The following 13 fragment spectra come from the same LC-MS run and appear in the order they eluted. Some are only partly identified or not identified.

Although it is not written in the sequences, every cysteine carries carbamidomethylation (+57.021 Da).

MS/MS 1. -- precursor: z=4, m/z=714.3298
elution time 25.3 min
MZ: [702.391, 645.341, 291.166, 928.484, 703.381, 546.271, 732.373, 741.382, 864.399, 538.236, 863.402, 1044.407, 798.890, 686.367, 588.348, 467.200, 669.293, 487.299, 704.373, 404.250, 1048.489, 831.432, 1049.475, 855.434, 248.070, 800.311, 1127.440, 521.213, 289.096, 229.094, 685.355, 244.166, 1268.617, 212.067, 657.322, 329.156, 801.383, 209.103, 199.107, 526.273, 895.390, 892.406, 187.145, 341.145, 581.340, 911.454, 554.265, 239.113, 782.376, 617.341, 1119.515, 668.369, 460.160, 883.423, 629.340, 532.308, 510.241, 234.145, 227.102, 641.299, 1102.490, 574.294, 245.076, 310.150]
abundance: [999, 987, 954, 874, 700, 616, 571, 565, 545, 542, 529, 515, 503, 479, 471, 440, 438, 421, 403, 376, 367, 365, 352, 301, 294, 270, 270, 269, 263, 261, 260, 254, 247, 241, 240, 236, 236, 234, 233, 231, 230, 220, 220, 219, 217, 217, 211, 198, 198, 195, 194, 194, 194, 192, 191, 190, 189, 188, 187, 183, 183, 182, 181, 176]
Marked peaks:
* 244.166 = y2+ +PK
* 487.299 = y4+ +SR
* 588.348 = y5+ +T
* 702.391 = y6+ +N
* 831.432 = y7+ +E
* 928.484 = y8+ +P
* 1268.617 = y11+ +PNE
* 741.382 = y13++ +GR
* 798.890 = y14++ +N(+0.98)
* 855.434 = y15++ +L
* 229.094 = b2+ +NN
* 467.200 = b4+ +TH
* 538.236 = b5+ +A
* 1044.407 = b9+
* 911.454 = y8-NH3+
* 732.373 = y13-H2O++
* 212.067 = b2-NH3+
* 521.213 = b5-NH3+
* 1127.440 = b10-H2O+
* 510.241 = a5+
* 310.150 = internal-THA
* 329.156 = internal-N(+0.98)GR
* 341.145 = internal-PNE
Proposed peptides:
#1 NNTHAFDEDTLN(+0.98)GRPNEPENTSRPK, 0.95
Mods: deamidation on N12
Intensity explained: 41%
Bonds covered: 14 of 24

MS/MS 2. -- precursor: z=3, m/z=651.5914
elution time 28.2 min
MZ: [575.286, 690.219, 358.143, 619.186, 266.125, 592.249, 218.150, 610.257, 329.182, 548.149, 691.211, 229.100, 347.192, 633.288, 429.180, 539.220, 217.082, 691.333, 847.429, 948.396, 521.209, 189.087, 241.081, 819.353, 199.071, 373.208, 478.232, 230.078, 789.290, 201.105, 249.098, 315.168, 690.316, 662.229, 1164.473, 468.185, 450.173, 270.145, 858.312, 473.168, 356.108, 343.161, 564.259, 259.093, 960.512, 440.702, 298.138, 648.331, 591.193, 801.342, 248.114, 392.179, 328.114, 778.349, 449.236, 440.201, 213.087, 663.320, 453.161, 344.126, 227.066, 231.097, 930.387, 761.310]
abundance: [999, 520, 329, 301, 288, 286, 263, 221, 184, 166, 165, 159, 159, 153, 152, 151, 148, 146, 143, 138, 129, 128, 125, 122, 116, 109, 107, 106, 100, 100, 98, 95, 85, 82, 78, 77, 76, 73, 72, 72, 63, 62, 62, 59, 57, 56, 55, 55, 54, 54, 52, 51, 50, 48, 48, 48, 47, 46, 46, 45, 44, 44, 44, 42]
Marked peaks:
* 218.150 = y2+ +AK
* 347.192 = y3+ +E
* 478.232 = y4+ +M
* 575.286 = y5+ +P
* 690.316 = y6+ +D
* 819.353 = y7+ +E
* 948.396 = y8+ +E
* 539.220 = y9++ +E
* 1164.473 = y10+ +S
* 266.125 = b2+ +HQ
* 548.149 = b4+ +S(+79.97)D
* 619.186 = b5+ +A
* 690.219 = b6+ +A
* 789.290 = b7+ +V
* 329.182 = y3-H2O+
* 801.342 = y7-H2O+
* 930.387 = y8-H2O+
* 248.114 = b2-H2O+
* 249.098 = b2-NH3+
* 450.173 = b4-H3PO4+
* 521.209 = b5-H3PO4+
* 592.249 = b6-H3PO4+
* 778.349 = b8-H3PO4+
* 858.312 = b8-H2O+
* 591.193 = a5+
* 662.229 = a6+
* 189.087 = internal-SE-CO
* 199.071 = internal-SE-H2O
* 201.105 = internal-PM-CO
* 213.087 = internal-DP
* 217.082 = internal-SE
* 229.100 = internal-PM
* 231.097 = internal-EE-CO
* 241.081 = internal-EE-H2O
* 259.093 = internal-EE
* 344.126 = internal-DPM
* 358.143 = internal-PME
* 429.180 = internal-PMEA
* 473.168 = internal-EDPM
Proposed peptides:
#1 HQS(+79.97)DAAVSEEEDPMEAK, 0.95
Mods: phosphorylation on S3
Intensity explained: 75%
Bonds covered: 13 of 16

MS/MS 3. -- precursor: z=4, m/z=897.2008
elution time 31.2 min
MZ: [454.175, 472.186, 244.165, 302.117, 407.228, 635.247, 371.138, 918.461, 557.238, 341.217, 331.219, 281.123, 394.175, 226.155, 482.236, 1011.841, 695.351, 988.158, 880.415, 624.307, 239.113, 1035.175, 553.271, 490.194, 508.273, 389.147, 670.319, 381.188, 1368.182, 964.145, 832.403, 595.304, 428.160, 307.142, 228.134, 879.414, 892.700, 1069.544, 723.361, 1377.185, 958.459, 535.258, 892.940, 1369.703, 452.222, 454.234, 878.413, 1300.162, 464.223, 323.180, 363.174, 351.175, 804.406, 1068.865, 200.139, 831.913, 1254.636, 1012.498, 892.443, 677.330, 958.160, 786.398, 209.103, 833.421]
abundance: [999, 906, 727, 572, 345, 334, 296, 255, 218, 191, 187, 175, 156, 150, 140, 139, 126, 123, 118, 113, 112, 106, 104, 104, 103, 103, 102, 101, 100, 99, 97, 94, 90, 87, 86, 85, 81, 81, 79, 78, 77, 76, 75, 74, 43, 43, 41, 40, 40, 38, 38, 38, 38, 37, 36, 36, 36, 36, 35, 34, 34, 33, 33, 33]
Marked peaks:
* 331.219 = y2+ +RR
* 1377.185 = y28++
* 918.461 = y28+++
* 964.145 = y29+++ +H
* 1035.175 = y32+++ +AAA
* 1068.865 = y33+++ +T
* 381.188 = b4+
* 482.236 = b5+ +T
* 553.271 = b6+ +A
* 624.307 = b7+ +A
* 695.351 = b8+ +A
* 832.403 = b9+ +H
* 1368.182 = y28-H2O++
* 363.174 = b4-H2O+
* 464.223 = b5-H2O+
* 535.258 = b6-H2O+
* 677.330 = b8-H2O+
* 804.406 = a9+
* 892.443 = parent-H2O++++
* 351.175 = internal-AAAH
* 892.700 = parent-H2O++++ iso1
Proposed peptides:
#1 AATHTAAAHPAATTASSARPATAPVWEAAASGNADRR at M+1, 0.60

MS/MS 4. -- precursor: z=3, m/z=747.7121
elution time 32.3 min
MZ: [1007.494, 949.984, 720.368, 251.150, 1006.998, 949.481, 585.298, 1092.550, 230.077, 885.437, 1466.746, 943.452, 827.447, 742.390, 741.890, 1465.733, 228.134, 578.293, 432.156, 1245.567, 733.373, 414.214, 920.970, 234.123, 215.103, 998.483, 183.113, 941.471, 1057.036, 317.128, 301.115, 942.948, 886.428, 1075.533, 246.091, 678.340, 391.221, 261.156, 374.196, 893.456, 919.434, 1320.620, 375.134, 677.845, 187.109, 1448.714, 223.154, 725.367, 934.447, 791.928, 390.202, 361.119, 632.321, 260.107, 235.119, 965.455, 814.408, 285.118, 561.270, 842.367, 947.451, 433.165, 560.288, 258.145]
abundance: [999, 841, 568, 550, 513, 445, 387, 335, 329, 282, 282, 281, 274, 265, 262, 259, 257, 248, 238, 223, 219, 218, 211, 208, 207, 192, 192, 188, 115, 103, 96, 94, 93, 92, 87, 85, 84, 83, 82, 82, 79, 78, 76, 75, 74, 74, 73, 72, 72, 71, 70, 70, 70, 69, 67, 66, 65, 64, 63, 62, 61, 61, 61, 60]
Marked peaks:
* 261.156 = y2+ +NK
* 578.293 = y5+ +PGY
* 725.367 = y6+ +F
* 1092.550 = y9+ +PNR
* 741.890 = y12++ +PHR
* 920.970 = y16++
* 949.481 = y17++ +G
* 1006.998 = y18++ +D
* 228.134 = b3+ +GAV
* 561.270 = y5-NH3+
* 1075.533 = y9-NH3+
* 1465.733 = y12-NH3+
* 733.373 = y12-NH3++
* 998.483 = y18-NH3++
* 230.077 = internal-DGG
* 246.091 = internal-GGM
* 260.107 = internal-GMA
* 317.128 = internal-GGMA
* 361.119 = internal-DGGM
* 391.221 = internal-PHR
* 742.390 = y12++ iso1
* 949.984 = y17++ iso1
* 1007.494 = y18++ iso1
* 1466.746 = y12-NH3+ iso1
Proposed peptides:
#1 GAVDGGMAVPHRPNRFPGYNK at M+1, 0.90
Mods: none
Intensity explained: 52%
Bonds covered: 8 of 20

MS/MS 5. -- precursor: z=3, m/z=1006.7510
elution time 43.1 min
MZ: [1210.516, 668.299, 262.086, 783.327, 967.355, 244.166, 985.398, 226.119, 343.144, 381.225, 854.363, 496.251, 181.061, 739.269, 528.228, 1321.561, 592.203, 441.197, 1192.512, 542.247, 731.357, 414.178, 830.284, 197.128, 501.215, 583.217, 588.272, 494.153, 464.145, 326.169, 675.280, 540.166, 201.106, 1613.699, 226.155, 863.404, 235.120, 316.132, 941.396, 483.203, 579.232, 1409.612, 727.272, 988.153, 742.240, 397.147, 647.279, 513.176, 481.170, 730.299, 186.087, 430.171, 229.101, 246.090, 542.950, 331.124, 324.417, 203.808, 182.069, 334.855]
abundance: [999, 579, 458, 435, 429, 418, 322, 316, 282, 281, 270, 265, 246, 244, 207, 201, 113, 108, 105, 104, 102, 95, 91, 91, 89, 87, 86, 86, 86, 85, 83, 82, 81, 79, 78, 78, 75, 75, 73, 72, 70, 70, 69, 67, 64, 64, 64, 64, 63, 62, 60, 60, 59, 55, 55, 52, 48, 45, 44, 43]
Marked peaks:
* 244.166 = y2+ +PK
* 381.225 = y3+ +H
* 496.251 = y4+ +D
* 668.299 = y6+ +GD
* 783.327 = y7+ +N(+0.98)
* 854.363 = y8+ +A
* 985.398 = y9+ +M
* 1210.516 = y11+ +PQ
* 1409.612 = y13+ +AQ
* 262.086 = b2+ +NM(+15.99)
* 464.145 = b4+ +SD
* 592.203 = b5+ +Q
* 739.269 = b6+ +F
* 226.155 = y2-H2O+
* 1192.512 = y11-H2O+
* 186.087 = internal-NA
* 197.128 = internal-PV
* 201.106 = internal-PM-CO
* 226.119 = internal-QP
* 229.101 = internal-PM
* 235.120 = internal-HP
* 246.090 = internal-MN
* 316.132 = internal-SPM
* 326.169 = internal-PVE
* 331.124 = internal-SDQ
* 343.144 = internal-PMN
* 414.178 = internal-PMNA
* 441.197 = internal-PVED
* 528.228 = internal-PVEDS
Proposed peptides:
#1 NM(+15.99)SDQFPVEDSPMNAQPQMAN(+0.98)GDDHPK at M+1, 0.90
Mods: oxidation on M2 and deamidation on N21
Intensity explained: 69%
Bonds covered: 13 of 26

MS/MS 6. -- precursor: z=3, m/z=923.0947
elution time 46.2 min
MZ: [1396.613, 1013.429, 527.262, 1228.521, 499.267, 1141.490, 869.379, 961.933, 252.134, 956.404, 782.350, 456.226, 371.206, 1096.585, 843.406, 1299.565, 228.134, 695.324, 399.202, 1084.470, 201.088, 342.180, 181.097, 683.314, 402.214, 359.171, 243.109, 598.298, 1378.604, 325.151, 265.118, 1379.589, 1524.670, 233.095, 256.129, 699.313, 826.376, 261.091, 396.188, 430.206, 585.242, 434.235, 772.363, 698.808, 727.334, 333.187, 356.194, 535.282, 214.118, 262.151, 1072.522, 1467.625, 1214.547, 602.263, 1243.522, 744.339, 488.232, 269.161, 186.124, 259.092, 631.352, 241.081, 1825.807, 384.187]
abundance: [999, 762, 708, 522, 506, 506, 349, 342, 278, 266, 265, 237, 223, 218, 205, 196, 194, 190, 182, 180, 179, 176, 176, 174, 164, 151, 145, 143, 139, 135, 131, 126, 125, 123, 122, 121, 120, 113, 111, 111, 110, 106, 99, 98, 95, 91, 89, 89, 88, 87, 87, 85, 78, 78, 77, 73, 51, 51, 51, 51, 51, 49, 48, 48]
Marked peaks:
* 262.151 = y2+ +SR
* 333.187 = y3+ +A
* 434.235 = y4+ +T
* 535.282 = y5+ +T
* 695.324 = y6+ +C
* 782.350 = y7+ +S
* 869.379 = y8+ +S
* 956.404 = y9+ +S
* 1013.429 = y10+ +G
* 1084.470 = y11+ +A
* 1141.490 = y12+ +G
* 1228.521 = y13+ +S
* 1299.565 = y14+ +A
* 1396.613 = y15+ +P
* 698.808 = y15++
* 1524.670 = y17+ +GA
* 1825.807 = y20+ +PGF
* 961.933 = y21++ +P
* 261.091 = b2+ +EM
* 602.263 = b5+ +VQN
* 772.363 = b7+ +VA
* 843.406 = b8+ +A
* 1378.604 = y15-H2O+
* 1379.589 = y15-NH3+
* 585.242 = b5-NH3+
* 683.314 = b6-H2O+
* 826.376 = b8-NH3+
* 233.095 = a2+
* 186.124 = internal-NV-CO
* 214.118 = internal-NV
* 228.134 = internal-VQ
* 243.109 = internal-QN
* 252.134 = internal-PPG
* 256.129 = internal-PAS
* 356.194 = internal-NVAA
* 359.171 = internal-PGFG
* 384.187 = internal-PASGA
* 399.202 = internal-PPGF
* 430.206 = internal-PGFGA
* 456.226 = internal-PPGFG
* 527.262 = internal-PPGFGA
* 699.313 = y15++ iso1
Proposed peptides:
#1 EMVQNVAAPPGFGAPASGAGSSSCTTASR at M+2, 0.99
Mods: only the fixed ones
Intensity explained: 76%
Bonds covered: 20 of 28

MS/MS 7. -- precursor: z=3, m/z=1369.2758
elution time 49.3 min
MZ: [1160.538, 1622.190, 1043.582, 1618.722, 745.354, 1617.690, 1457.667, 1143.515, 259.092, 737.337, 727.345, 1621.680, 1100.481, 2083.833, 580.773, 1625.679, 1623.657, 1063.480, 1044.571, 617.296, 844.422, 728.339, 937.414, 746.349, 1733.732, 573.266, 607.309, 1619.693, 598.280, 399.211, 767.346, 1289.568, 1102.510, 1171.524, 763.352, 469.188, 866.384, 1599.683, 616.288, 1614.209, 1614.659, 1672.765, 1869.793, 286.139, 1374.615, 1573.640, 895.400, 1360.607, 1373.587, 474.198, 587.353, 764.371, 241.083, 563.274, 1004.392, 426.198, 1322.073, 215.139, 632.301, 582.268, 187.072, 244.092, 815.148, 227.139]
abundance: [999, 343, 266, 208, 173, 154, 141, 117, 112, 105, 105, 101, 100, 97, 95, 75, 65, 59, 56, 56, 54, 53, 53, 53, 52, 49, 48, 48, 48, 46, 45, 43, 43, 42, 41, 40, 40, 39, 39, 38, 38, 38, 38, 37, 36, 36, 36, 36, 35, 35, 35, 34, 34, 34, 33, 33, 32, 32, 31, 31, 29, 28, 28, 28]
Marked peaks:
* 399.211 = y3+ +SHR
* 607.309 = y5+ +HA
* 767.346 = y6+ +C
* 895.400 = y7+ +Q
* 1063.480 = y9+ +PA
* 1160.538 = y10+ +P
* 580.773 = y10++
* 1289.568 = y11+ +E
* 1360.607 = y12+ +A
* 1457.667 = y13+ +P
* 1617.690 = y14+ +C
* 1869.793 = y16+ +HD
* 1322.073 = y23++
* 1621.680 = y29++
* 616.288 = b7+
* 763.352 = b8+ +F
* 1143.515 = y10-NH3+
* 1599.683 = y14-H2O+
* 598.280 = b7-H2O+
* 745.354 = b8-H2O+
* 844.422 = b9-H2O+
* 187.072 = internal-GE
* 215.139 = internal-TI
* 244.092 = internal-GEG
* 286.139 = internal-VGE
* 617.296 = b7+ iso1
* 1622.190 = y29++ iso1
Proposed peptides:
#1 TAVGEGTFVPGACTIHEAYAMAHDCPAEPPAQCHASHR at M+2, 0.90
Mods: only the fixed ones
Intensity explained: 56%
Bonds covered: 15 of 37

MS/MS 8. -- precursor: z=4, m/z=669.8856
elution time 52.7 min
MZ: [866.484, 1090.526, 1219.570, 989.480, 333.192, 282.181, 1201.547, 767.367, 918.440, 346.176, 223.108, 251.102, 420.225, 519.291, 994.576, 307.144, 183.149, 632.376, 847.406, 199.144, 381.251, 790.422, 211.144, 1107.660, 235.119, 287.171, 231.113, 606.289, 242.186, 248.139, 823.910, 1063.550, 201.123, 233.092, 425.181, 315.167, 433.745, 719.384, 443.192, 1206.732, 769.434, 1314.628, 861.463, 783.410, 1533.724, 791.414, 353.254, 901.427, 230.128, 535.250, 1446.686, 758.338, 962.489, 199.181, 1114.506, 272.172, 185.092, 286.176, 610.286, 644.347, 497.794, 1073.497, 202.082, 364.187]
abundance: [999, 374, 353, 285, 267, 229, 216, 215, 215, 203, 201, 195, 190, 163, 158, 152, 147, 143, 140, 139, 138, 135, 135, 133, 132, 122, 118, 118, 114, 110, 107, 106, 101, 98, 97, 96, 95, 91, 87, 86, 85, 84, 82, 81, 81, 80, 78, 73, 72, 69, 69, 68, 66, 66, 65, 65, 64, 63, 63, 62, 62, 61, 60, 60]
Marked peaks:
* 333.192 = y3+ +TGR
* 420.225 = y4+ +S
* 519.291 = y5+ +V
* 632.376 = y6+ +L
* 769.434 = y7+ +H
* 866.484 = y8+ +P
* 433.745 = y8++
* 994.576 = y9+ +K
* 497.794 = y9++
* 1107.660 = y10+ +L
* 1206.732 = y11+ +V
* 282.181 = b6-NH3++
* 286.176 = internal-SVV
* 381.251 = internal-PLAV
Proposed peptides:
#1 AKPLAVFN(+0.98)GANTSVVVLKPHLVSTGR, 0.75
#2 AKPLAVFNGAN(+0.98)TSVVVLKPHLVSTGR, 0.15

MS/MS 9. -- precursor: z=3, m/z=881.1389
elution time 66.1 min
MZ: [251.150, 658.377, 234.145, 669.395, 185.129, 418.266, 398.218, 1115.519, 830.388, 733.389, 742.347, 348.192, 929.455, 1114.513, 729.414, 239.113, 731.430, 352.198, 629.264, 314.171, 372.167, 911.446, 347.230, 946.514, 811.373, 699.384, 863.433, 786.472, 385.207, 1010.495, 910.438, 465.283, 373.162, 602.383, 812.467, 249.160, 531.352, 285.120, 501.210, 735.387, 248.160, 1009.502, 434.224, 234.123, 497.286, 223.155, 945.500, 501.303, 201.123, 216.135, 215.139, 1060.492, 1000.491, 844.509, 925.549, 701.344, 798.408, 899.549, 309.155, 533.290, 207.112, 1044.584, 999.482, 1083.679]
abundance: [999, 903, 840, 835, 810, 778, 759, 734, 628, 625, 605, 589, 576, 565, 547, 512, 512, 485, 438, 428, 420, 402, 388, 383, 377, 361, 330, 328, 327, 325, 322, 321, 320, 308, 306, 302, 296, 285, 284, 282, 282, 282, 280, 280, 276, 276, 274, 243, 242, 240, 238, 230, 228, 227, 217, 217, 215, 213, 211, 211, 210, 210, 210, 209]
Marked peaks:
* 234.145 = y2+ +SK
* 347.230 = y3+ +L
* 418.266 = y4+ +A
* 531.352 = y5+ +I
* 602.383 = y6+ +A
* 731.430 = y7+ +E
* 844.509 = y8+ +L
* 1044.584 = y10+ +EA
* 185.129 = b2+ +IA
* 348.192 = b3+ +Y
* 699.384 = b6+ +LTH
* 812.467 = b7+ +I
* 925.549 = b8+ +L
* 798.408 = b14++
* 216.135 = y2-H2O+
* 201.123 = y4-NH3++
* 1010.495 = b18-H2O++
* 314.171 = internal-EAL
* 352.198 = internal-LTH
* 385.207 = internal-ALEA
* 465.283 = internal-LTHI
Proposed peptides:
#1 IAYLTHILHTTSEDEALEAIALSK at M+2, 0.99
Mods: none
Intensity explained: 33%
Bonds covered: 13 of 23

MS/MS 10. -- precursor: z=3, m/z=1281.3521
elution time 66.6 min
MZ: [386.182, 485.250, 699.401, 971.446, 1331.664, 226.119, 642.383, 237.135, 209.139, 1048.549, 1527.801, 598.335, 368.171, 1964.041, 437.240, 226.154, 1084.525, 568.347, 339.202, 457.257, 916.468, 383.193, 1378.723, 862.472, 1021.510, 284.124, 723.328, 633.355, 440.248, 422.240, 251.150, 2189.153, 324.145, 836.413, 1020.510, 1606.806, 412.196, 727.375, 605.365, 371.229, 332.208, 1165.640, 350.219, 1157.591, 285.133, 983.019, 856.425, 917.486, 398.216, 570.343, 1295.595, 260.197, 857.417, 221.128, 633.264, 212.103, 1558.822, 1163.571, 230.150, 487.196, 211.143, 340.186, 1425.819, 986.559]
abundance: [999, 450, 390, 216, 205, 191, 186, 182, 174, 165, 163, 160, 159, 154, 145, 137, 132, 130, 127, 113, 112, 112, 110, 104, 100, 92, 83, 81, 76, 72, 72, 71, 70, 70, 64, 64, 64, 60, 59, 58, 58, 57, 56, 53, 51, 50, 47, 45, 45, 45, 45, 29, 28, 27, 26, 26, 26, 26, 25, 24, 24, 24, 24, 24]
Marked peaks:
* 260.197 = y2+ +LK
* 642.383 = y6+
* 699.401 = y7+ +G
* 862.472 = y8+ +Y
* 1048.549 = y9+ +W
* 1163.571 = y10+ +D
* 1331.664 = y12+ +PA
* 1527.801 = y14+ +PV
* 1964.041 = y18+
* 2189.153 = y20+ +PK
* 386.182 = b3+ +TFH
* 485.250 = b4+ +V
* 598.335 = b5+ +I
* 727.375 = b6+ +E
* 856.425 = b7+ +E
* 971.446 = b8+ +D
* 1084.525 = b9+ +L
* 371.229 = y3-H2O+
* 368.171 = b3-H2O+
* 221.128 = a2+
* 457.257 = a4+
* 570.343 = a5+
* 209.139 = internal-HV-CO
* 211.143 = internal-LP
* 212.103 = internal-GPG
* 226.119 = internal-PQ
* 226.154 = internal-KP
* 230.150 = internal-TK
* 237.135 = internal-HV
* 284.124 = internal-PAD
* 285.133 = internal-FH
* 339.202 = internal-LPQ
* 340.186 = internal-PLE
* 350.219 = internal-HVI
* 383.193 = internal-VPAD
* 437.240 = internal-PPLE
* 440.248 = internal-PQLT
* 568.347 = internal-PQLTK
* 633.264 = internal-PADWY
Proposed peptides:
#1 TFHVIEEDLPQLTKPKPPLEPVPADWYGPGVELK at M+2, 0.98
Mods: none
Intensity explained: 79%
Bonds covered: 17 of 33

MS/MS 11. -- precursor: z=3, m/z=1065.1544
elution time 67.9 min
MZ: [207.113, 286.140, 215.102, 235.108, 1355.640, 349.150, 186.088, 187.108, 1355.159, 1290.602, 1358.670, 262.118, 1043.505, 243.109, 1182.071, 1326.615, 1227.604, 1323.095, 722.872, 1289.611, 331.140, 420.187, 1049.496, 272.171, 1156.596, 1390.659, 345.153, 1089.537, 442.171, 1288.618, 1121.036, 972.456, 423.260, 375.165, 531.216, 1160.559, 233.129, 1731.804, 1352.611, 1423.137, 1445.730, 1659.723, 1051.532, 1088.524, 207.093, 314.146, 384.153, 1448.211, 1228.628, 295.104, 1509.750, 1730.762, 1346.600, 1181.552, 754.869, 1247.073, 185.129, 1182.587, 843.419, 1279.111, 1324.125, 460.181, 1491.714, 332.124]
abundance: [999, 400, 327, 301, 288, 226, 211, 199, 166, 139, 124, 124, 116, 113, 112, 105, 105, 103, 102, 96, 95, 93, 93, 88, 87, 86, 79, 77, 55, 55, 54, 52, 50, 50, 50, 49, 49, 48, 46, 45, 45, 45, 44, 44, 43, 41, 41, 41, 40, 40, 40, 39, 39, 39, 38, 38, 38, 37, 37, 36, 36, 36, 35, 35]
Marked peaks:
* 1051.532 = y8+
* 754.869 = y12++
* 235.108 = b2+ +SF
* 349.150 = b3+ +N
* 420.187 = b4+ +A
* 1491.714 = y12-NH3+
* 722.872 = y12-CH4SO++
* 331.140 = b3-H2O+
* 332.124 = b3-NH3+
* 460.181 = b5-NH3+
* 531.216 = b6-NH3+
* 207.113 = a2+
* 243.109 = internal-NAG
* 314.146 = internal-NAGA
Proposed peptides:
#1 SFNAGASMWATMEALDRPGM(+15.99)PRDELYMK at M+2, 0.65
#2 SFNAGASMWATMEALDRPGMPRDELYM(+15.99)K at M+2, 0.20
Same sequence; the site is what is uncertain.

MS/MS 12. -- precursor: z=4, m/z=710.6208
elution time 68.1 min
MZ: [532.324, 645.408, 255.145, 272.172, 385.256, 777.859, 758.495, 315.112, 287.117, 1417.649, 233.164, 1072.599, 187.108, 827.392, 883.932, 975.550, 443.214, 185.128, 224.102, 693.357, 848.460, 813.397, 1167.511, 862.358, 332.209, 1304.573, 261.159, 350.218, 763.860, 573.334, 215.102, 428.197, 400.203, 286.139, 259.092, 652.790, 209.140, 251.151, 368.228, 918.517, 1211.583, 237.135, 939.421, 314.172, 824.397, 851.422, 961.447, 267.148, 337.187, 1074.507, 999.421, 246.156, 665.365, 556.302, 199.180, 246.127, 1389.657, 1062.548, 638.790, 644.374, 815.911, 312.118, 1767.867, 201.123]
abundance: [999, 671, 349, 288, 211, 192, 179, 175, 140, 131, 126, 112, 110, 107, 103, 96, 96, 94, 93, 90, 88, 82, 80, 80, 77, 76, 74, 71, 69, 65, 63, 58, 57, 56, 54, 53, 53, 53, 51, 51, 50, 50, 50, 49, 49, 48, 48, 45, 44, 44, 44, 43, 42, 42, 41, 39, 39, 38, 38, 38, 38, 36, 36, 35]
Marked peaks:
* 272.172 = y2+ +PR
* 385.256 = y3+ +L
* 532.324 = y4+ +F
* 645.408 = y5+ +L
* 758.495 = y6+ +L
* 918.517 = y7+ +C
* 975.550 = y8+ +G
* 1072.599 = y9+ +P
* 185.128 = b2+ +AL
* 314.172 = b3+ +E
* 443.214 = b4+ +E
* 556.302 = b5+ +L
* 693.357 = b6+ +H
* 824.397 = b7+ +M
* 939.421 = b8+ +D
* 1167.511 = b10+ +NN
* 1304.573 = b11+ +H
* 652.790 = b11++
* 1417.649 = b12+ +L
* 777.859 = b13++ +H
* 827.392 = b14++ +V
* 883.932 = b15++ +L
* 255.145 = y2-NH3+
* 368.228 = y3-NH3+
* 665.365 = a6+
* 1389.657 = a12+
* 209.140 = internal-HV-CO
* 233.164 = internal-LF-CO
* 237.135 = internal-HV
* 251.151 = internal-LH
* 259.092 = internal-EE
* 261.159 = internal-LF
* 315.112 = internal-PGC
* 350.218 = internal-LHV
* 428.197 = internal-LPGC
Proposed peptides:
#1 ALEELHMDNNHLHVLPGCLLFLPR at M+1, 0.99
Mods: only the fixed ones
Intensity explained: 75%
Bonds covered: 20 of 23

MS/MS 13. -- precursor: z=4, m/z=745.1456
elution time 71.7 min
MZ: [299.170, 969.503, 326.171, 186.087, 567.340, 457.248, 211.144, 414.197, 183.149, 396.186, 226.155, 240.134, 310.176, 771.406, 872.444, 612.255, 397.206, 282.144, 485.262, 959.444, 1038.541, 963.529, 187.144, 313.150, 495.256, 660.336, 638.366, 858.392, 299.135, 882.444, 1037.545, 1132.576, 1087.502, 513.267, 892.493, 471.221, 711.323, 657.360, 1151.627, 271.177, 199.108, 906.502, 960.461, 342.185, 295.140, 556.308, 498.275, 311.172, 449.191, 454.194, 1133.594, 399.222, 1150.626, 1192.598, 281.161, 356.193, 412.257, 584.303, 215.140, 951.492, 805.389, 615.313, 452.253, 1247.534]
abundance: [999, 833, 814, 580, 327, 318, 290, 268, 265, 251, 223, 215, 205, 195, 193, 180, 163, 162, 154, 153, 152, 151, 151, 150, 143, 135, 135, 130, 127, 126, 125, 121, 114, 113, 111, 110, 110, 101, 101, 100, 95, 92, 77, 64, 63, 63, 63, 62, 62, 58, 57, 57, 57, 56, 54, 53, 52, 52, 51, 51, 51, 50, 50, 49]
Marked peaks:
* 310.176 = y2+ +YK
* 457.248 = y3+ +F
* 556.308 = y4+ +V
* 657.360 = y5+ +T
* 771.406 = y6+ +N
* 872.444 = y7+ +T
* 969.503 = y8+ +P
* 485.262 = y8++
* 1132.576 = y9+ +Y
* 186.087 = b2+ +NA
* 299.170 = b3+ +I
* 412.257 = b4+ +L
* 951.492 = y8-H2O+
* 281.161 = b3-H2O+
* 282.144 = b3-NH3+
* 452.253 = b5-NH3+
* 271.177 = a3+
* 295.140 = internal-PTN-H2O
* 313.150 = internal-PTN
* 326.171 = internal-PLD
* 342.185 = internal-PIM
* 397.206 = internal-PLDA
* 399.222 = internal-LGID
* 414.197 = internal-IDNA
* 513.267 = internal-PTNTV
* 660.336 = internal-PTNTVF
Proposed peptides:
#1 NAILGIDNAPKPIMPLDAYPTNTVFYK at M+1, 0.85
Mods: none
Intensity explained: 56%
Bonds covered: 11 of 26

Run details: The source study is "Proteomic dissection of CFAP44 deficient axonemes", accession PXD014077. This sample is of Leishmania mexicana MHOM/GT/2001/U1103 origin. Promastigotes extracted with 1% octylglucoside, then 1M NaCl; flagellar skeletons purified by sucrose gradient centrifugation; FASP tryptic digestion; LC-MS/MS on Q Exactive; label-free quantitation (SINQ). Sample conditions: strain: MHOM/GT/2001/U1103 Cas9 T7; material: flagellar skeletons (axonemes) of promastigotes; genotype: parental (Cas9 T7); extract: detergent- and salt-insoluble flagellar skeleton fraction. The protein sample was treated with trypsin for digestion. For these measurements the instrument was Q Exactive and fragmentation was done by HCD.